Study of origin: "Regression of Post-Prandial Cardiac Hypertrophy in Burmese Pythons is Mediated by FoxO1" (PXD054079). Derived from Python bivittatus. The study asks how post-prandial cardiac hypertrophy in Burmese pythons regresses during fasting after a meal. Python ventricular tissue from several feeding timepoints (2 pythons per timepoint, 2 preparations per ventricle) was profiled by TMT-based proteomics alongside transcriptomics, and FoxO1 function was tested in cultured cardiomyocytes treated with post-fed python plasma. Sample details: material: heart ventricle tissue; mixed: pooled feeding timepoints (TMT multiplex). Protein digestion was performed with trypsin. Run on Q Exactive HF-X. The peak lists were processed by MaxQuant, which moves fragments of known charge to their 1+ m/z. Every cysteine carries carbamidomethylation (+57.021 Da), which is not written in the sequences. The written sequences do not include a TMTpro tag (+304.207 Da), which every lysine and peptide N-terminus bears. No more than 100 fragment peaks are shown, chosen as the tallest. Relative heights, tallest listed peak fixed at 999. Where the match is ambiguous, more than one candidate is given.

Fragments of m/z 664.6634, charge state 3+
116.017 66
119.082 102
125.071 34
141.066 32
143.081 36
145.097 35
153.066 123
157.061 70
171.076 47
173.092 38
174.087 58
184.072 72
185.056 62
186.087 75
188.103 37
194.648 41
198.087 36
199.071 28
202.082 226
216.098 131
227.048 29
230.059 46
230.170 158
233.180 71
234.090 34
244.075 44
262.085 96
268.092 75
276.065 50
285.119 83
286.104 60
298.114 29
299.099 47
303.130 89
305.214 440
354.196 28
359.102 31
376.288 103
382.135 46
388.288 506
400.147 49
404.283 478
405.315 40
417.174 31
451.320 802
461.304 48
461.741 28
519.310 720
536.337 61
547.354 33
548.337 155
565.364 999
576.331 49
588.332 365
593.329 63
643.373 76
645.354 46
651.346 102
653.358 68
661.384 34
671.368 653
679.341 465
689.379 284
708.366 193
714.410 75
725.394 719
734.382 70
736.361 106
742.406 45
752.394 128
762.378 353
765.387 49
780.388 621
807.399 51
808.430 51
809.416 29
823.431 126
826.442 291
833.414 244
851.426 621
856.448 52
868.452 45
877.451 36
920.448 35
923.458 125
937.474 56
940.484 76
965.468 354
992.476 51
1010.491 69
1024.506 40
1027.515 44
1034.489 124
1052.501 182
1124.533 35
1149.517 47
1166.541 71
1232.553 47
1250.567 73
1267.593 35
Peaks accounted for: 451.320 is y1, 565.364 is y2, 725.394 is y3, 826.442 is y4, 940.484 is y5, 1027.515 is y6, 404.283 is b1, 519.310 is b2, 679.341 is b3, 780.388 is b4, 851.426 is b5, 965.468 is b6, 1052.501 is b7, 1166.541 is b8, 1267.593 is b9, 547.354 is y2-H2O, 548.337 is y2-NH3, 708.366 is y3-NH3, 808.430 is y4-H2O, 809.416 is y4-NH3, 923.458 is y5-NH3, 461.741 is y5-H2O 2+, 1010.491 is y6-NH3, 1124.533 is y7-NH3, 762.378 is b4-H2O, 833.414 is b5-H2O, 1034.489 is b7-H2O, 1149.517 is b8-NH3, 1250.567 is b9-NH3, 376.288 is a1, 651.346 is a3, 752.394 is a4, 823.431 is a5, 937.474 is a6, 1024.506 is a7, 145.097 is internal TA-CO, 173.092 is internal TA, 174.087 is internal NS-CO, 184.072 is internal NS-H2O, 186.087 is internal AN, 188.103 is internal NT-CO, 198.087 is internal NT-H2O, 202.082 is internal NS, 216.098 is internal NT, 234.090 is internal CT-CO, 244.075 is internal CT-H2O, 262.085 is internal CT, 276.065 is internal DC, 285.119 is internal SNT-H2O, 303.130 is internal SNT, 417.174 is internal NSNT, 305.214 is tag ion
Match: VDCTANSNTCNK (0.99)
PTMs: only the fixed ones
Error: -0.7 ppm
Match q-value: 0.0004
From protein: Protein disulfide-isomerase (PDIA3, A0A9F5MXB5)
Protein's organism: Python bivittatus
Neutral mass: 1990.968 Da